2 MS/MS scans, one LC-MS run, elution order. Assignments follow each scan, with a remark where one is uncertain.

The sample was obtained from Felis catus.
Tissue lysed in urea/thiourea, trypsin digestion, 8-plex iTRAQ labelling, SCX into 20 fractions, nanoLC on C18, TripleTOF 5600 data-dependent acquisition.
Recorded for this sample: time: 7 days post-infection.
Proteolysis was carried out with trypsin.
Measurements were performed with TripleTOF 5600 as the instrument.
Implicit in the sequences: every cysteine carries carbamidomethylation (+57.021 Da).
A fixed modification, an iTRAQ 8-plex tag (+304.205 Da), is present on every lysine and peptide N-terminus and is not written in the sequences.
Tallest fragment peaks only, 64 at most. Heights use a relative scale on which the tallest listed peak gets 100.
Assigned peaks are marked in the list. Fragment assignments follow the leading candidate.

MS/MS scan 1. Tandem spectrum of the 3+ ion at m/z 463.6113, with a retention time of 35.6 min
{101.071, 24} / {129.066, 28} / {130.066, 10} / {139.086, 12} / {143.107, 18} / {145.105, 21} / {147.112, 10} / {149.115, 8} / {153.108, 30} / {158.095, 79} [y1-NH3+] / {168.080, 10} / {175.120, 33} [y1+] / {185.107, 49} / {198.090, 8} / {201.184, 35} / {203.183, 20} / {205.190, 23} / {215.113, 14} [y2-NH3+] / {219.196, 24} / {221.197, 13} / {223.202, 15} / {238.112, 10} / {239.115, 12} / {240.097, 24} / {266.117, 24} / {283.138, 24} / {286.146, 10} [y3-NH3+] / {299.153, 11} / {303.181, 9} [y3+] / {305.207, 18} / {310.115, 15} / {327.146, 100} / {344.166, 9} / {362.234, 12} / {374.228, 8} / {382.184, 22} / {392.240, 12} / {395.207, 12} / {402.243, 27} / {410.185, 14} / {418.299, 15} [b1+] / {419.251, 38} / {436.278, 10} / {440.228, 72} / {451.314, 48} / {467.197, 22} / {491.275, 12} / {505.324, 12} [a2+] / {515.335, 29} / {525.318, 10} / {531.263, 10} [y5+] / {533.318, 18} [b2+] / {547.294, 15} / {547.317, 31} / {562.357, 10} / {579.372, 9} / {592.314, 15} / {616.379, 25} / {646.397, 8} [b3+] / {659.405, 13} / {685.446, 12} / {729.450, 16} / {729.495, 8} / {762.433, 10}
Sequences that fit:
* IDILVNNAGR - doubtful
* GPFGFQK - doubtful

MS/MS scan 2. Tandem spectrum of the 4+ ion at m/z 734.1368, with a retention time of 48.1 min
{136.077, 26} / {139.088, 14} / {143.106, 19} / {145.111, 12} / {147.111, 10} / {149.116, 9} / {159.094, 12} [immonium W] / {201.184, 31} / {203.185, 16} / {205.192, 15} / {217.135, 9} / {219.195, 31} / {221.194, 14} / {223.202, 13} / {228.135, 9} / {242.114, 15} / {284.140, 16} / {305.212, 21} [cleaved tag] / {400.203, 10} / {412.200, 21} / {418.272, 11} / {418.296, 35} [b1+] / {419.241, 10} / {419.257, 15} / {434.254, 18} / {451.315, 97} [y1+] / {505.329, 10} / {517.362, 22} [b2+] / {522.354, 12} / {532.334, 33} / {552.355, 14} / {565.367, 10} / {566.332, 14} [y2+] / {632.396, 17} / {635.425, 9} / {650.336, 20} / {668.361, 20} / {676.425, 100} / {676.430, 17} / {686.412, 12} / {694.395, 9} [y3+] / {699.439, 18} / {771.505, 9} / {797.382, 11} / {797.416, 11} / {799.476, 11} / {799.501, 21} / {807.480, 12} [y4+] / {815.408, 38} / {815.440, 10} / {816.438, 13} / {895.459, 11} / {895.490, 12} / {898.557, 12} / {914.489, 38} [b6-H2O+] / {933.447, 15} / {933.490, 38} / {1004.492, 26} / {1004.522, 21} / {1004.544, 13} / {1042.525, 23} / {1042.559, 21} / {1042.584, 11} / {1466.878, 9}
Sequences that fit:
* IVNGEDAVPGSWPWQVSLQDK - tentative